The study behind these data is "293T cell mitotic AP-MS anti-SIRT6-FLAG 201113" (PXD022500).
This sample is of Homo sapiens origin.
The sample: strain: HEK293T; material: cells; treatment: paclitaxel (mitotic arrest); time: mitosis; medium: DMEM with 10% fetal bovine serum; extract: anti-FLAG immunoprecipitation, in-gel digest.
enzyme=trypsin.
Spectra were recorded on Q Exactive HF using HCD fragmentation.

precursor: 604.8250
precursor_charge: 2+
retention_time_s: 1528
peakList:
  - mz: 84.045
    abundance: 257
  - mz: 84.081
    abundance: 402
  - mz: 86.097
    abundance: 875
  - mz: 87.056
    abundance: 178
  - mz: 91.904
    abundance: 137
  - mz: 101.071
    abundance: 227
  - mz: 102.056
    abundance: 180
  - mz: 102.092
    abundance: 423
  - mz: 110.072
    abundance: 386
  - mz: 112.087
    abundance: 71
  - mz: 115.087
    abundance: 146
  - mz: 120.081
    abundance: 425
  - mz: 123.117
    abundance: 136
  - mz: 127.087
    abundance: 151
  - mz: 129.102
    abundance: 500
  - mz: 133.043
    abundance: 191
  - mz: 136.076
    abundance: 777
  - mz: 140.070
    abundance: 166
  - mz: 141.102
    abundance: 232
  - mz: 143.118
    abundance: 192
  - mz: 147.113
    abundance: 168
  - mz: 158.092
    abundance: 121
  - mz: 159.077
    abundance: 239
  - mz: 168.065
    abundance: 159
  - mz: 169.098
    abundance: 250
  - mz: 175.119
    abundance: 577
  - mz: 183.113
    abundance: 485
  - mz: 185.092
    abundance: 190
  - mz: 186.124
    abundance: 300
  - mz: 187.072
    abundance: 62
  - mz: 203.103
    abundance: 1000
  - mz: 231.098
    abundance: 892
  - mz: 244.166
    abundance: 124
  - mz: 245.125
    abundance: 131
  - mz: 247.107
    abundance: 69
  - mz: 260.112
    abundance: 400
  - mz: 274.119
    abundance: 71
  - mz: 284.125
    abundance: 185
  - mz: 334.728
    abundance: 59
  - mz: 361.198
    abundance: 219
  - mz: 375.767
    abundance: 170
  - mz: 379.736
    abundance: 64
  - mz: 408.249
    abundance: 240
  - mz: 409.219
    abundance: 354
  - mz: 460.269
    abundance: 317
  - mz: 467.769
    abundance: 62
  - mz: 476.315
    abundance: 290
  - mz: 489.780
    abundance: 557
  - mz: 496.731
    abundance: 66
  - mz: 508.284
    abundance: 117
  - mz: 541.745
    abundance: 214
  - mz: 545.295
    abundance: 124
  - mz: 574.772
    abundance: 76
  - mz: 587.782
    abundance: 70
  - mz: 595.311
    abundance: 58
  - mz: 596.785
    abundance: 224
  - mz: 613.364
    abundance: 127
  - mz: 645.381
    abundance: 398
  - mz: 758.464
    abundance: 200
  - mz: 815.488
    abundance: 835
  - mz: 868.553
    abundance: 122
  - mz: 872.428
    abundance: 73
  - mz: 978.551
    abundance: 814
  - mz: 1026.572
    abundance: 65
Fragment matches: [(84.05, "imm E-H2O"), (86.10, "imm L/I"), (102.06, "imm E"), (112.09, "imm R-NH3"), (136.08, "imm Y"), (158.09, "y1-NH3"), (175.12, "y1"), (203.10, "a2"), (231.10, "b2"), (361.20, "y2"), (379.74, "y5 2+"), (408.25, "y6 2+"), (460.27, "y3"), (489.78, "y7 2+"), (545.30, "y8-H2O 2+"), (645.38, "y4"), (758.46, "y5"), (815.49, "y6"), (978.55, "y7")]
Peptide: TEYGLK(+57.02)VWR
How sure: 0.90
Runners-up: none close
Mods: carbamidomethylation on K6 | Chemical formula: C56H85N15O15 | Error: +0.4 ppm | Protein match: Large ribosomal subunit protein uL3m (MRPL3, P09001) | Protein positions: 267-275 | Precursor neutral mass: 1207.635 Da